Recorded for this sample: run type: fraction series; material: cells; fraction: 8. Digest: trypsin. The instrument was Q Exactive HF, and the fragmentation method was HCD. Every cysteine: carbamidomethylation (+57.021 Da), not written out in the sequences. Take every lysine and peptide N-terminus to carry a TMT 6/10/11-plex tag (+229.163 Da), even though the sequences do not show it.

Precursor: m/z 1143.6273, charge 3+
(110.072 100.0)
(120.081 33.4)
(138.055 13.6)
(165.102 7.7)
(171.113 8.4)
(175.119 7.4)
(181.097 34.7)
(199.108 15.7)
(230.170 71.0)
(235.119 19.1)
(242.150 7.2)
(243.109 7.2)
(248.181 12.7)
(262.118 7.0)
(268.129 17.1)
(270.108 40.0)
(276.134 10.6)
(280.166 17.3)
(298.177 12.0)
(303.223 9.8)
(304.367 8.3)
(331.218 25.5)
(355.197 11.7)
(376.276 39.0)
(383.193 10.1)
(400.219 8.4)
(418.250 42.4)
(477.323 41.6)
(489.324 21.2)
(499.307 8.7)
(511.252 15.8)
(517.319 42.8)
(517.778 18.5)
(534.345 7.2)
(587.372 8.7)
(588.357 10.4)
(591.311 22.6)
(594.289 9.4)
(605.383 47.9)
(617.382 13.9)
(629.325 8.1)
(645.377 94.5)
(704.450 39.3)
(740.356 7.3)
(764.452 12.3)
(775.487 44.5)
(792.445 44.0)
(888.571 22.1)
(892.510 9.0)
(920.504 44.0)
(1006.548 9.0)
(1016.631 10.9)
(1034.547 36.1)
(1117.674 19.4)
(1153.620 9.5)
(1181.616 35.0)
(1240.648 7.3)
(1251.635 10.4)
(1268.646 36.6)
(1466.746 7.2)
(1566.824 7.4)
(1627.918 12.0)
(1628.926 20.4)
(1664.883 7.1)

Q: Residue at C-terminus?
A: K = lysine.

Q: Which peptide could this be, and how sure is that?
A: TSVQFQNFSPTVVHPGDLQTQLAVQTK
Estimated confidence: very high, 99%
Could also be: none in contention

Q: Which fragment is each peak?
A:
- y1, 376.276
- y2, 477.323
- y3, 605.383
- y4, 704.450
- y5, 775.487
- y6, 888.571
- y7, 1016.631
- y8, 1117.674
- y13, 1627.918
- b1, 331.218
- b2, 418.250
- b3, 517.319
- b4, 645.377
- b5, 792.445
- b6, 920.504
- b7, 1034.547
- b8, 1181.616
- b9, 1268.646
- b11, 1466.746
- b13, 1664.883
- y3-18, 587.372
- y3-17, 588.357
- b3-18, 499.307
- a1, 303.223
- a3, 489.324
- a4, 617.382
- a5, 764.452
- a6, 892.510
- a7, 1006.548
- a8, 1153.620
- a9, 1240.648
- AV internal, 171.113
- PT-18 internal, 181.097
- PT internal, 199.108
- HP internal, 235.119
- LQ internal, 242.150
- QN internal, 243.109
- NF internal, 262.118
- PGD internal, 270.108
- QF internal, 276.134
- PTV-18 internal, 280.166
- PTV internal, 298.177
- PGDL internal, 383.193
- AVQT internal, 400.219
- PGDLQ internal, 511.252
- imm(H), 110.072
- imm(F), 120.081
- cleaved tag, 230.170
- y13+i, 1628.926

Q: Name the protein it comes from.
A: AP-2 complex subunit alpha-1 (AP2A1, O95782), residues 784 to 810.

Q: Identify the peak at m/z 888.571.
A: Ion: y6. m/z: 888.571. Corresponds to the last 6 residues (LAVQTK), charge 1+.